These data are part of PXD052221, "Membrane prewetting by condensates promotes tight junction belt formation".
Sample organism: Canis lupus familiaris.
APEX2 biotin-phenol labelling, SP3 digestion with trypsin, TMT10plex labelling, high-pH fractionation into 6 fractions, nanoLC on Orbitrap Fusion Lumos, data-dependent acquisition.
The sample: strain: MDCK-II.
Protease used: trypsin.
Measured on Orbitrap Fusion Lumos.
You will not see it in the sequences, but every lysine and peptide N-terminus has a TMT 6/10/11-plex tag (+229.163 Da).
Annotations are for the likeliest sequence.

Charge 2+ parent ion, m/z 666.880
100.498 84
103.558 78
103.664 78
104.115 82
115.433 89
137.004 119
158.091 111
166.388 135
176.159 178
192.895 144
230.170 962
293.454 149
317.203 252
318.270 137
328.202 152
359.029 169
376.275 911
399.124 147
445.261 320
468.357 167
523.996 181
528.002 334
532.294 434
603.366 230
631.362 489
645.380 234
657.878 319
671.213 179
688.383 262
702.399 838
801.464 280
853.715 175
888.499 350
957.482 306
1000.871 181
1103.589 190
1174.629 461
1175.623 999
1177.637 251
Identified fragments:
230.170  cleaved tag
376.275  y1
702.399  y5
631.362  b4
532.294  b3
888.499  y7
445.261  b2
657.878  parent-H2O^2
957.482  b8
801.464  y6
688.383  b5
317.203  b1
645.380  y4
603.366  a4
Assignment: SQSVGPGDK, probability 99%
Modified residues: only the fixed ones; Bonds covered: 6 of 8; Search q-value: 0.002; Protein match: Myeloid derived growth factor (MYDGF, A0A8C0Q4R0); Residues: 52-60; Organism: Canis lupus; Neutral mass: 1331.745 Da; Peptide ends: one end was not made by the enzyme